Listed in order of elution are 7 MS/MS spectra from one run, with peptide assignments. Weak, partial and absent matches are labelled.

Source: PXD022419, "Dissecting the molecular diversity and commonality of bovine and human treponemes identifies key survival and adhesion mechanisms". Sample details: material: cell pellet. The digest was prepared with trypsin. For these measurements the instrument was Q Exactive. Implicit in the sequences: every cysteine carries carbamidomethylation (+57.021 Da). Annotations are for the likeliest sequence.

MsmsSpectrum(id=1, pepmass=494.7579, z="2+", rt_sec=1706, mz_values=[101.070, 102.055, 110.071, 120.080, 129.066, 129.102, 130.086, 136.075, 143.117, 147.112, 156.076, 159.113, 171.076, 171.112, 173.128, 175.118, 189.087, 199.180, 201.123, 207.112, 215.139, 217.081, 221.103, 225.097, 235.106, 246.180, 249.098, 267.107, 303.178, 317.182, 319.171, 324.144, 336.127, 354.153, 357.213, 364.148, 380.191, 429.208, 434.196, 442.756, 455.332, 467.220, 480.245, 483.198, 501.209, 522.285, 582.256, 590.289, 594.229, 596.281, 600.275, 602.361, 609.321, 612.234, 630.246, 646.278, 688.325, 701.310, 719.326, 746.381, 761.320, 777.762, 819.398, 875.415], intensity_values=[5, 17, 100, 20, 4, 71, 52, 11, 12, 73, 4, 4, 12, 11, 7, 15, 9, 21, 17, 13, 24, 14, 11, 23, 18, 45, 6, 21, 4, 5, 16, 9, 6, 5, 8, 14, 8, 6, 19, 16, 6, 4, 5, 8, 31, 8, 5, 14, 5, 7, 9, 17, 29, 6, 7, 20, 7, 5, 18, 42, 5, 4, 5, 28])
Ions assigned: none made
Best candidate: unidentified

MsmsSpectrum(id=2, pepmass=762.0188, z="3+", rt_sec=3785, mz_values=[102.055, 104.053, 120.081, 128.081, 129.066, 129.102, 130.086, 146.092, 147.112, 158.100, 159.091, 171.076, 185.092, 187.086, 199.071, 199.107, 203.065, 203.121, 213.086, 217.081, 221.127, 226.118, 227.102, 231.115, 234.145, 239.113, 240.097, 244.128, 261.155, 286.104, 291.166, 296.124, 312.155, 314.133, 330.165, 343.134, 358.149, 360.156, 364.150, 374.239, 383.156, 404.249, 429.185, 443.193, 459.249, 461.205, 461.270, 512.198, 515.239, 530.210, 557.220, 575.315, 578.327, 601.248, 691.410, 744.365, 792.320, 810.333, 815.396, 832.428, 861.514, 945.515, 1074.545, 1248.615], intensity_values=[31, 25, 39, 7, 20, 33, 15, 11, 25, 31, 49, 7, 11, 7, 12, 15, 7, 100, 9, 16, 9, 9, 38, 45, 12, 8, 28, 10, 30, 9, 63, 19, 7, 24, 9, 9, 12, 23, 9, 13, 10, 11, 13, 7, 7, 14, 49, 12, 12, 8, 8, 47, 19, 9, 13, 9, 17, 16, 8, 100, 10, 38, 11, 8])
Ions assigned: none made
Best candidate: not identified

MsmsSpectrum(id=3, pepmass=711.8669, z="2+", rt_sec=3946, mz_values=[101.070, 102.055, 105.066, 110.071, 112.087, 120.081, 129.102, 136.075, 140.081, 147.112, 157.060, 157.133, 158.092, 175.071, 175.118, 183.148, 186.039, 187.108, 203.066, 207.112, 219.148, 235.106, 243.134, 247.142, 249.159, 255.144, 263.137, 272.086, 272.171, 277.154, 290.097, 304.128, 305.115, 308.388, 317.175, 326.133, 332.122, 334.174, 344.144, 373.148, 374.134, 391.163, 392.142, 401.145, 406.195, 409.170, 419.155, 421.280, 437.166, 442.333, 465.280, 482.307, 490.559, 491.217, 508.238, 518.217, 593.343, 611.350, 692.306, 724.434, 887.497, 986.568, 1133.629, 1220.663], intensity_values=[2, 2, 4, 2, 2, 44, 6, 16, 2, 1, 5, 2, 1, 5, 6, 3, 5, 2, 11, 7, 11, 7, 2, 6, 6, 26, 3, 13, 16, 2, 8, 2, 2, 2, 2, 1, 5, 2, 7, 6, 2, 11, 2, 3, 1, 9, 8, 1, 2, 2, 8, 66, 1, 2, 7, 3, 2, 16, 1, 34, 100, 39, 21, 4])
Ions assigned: none made
Best candidate: unassigned

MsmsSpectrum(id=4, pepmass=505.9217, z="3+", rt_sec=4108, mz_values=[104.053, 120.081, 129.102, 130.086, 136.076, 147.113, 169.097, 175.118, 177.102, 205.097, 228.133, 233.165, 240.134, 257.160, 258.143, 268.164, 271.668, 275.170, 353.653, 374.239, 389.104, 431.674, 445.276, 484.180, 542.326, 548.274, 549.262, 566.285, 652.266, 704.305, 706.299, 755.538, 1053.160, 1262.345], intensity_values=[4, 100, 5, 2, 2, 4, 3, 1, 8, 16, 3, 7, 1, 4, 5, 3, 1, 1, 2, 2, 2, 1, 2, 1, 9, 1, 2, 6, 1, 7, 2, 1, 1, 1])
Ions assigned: none made
Best candidate: none found

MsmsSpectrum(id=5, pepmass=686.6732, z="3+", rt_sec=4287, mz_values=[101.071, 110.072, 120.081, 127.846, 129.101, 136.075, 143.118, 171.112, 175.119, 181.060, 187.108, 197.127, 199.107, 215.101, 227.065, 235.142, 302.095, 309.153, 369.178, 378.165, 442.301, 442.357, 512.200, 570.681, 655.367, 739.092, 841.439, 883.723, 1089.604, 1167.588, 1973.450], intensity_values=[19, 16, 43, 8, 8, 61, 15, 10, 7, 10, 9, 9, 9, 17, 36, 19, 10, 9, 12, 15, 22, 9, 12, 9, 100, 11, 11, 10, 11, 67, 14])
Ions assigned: 101.071: imm(Q); 110.072: imm(H); 120.081: imm(F); 136.075: imm(Y); 143.118: GL-CO internal; 171.112: GL internal; 175.119: y1; 197.127: VP internal; 199.107: PT internal; 215.101: DV internal; 227.065: b2-H2O; 302.095: b3; 378.165: DVY internal; 512.200: b5-H2O; 655.367: y5; 841.439: y6; 1167.588: y9
Best candidate: EDGLDVYVPTQWPFHVR
Certainty: 90%

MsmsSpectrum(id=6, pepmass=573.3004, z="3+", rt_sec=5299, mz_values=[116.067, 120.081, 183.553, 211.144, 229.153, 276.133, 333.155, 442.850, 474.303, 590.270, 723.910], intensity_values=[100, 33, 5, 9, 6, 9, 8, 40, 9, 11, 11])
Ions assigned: none made
Best candidate: no peptide assigned

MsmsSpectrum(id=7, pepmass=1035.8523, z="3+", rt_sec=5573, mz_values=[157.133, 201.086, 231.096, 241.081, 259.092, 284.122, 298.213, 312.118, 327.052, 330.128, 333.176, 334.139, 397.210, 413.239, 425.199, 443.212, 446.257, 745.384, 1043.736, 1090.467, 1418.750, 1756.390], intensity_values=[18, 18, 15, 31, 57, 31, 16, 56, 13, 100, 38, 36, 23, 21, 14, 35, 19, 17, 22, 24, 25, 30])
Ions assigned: none made
Best candidate: no peptide assigned